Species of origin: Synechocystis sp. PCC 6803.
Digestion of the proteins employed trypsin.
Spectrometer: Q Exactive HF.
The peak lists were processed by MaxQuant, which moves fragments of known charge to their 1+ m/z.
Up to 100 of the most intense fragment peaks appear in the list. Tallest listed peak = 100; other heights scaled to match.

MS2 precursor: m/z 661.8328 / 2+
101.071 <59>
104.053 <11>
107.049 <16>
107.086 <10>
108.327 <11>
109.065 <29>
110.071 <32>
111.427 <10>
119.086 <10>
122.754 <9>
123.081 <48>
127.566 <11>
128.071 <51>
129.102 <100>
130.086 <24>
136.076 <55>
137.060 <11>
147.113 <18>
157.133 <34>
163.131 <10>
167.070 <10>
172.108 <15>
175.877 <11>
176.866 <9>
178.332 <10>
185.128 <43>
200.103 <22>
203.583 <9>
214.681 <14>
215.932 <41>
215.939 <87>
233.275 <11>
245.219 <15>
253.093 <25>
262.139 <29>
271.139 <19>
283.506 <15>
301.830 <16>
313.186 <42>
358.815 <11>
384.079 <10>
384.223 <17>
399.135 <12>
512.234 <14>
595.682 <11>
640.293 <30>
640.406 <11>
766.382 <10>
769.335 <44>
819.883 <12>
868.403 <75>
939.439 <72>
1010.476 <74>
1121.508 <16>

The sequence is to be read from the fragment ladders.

Precursor m/z 661.8328, charge 2+, neutral mass 1321.651 Da.

y series (read from the C-terminus; start 19.018, water plus a proton):
y1 147.113: +128.095 = K
y2 262.139: +115.026 = D
y4 512.234: +250.095 = possibly C + F, or S + Y
y5 640.293: +128.059 = Q
y6 769.335: +129.042 = E
y7 868.403: +99.068 = V
y8 939.439: +71.036 = A
y9 1010.476: +71.037 = A
Step from the final y ion to the whole peptide (MH+): 312.18 = a mass that would fit R + R

b series, read from the N-terminus, starting from a proton (1.007):
b2 185.128: +184.121 = possibly A + L/I
b3 313.186: +128.058 = Q
b4 384.223: +71.037 = A

The steps fix [184.121 Da]QAAVEQ[250.095 Da]DK, where a mass stands for residues that they leave open.

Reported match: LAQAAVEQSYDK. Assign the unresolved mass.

LA accounts for the 184.121 gap (calc. 184.121).
SY accounts for the 250.095 gap (calc. 250.095).
The whole peptide comes to 1321.651 Da, against 1321.651 measured.

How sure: secure
Explained peaks: y1 147.113, y2 262.139, y4 512.234, y5 640.293, y6 769.335, y7 868.403, y8 939.439, y9 1010.476, b2 185.128, b3 313.186, b4 384.223, y1-18 129.102, y1-17 130.086, y10-17 1121.508, a2 157.133, internal AQ-28 172.108, internal AQ 200.103, internal AQA 271.139, Imm-Q 101.071, Imm-Y 136.076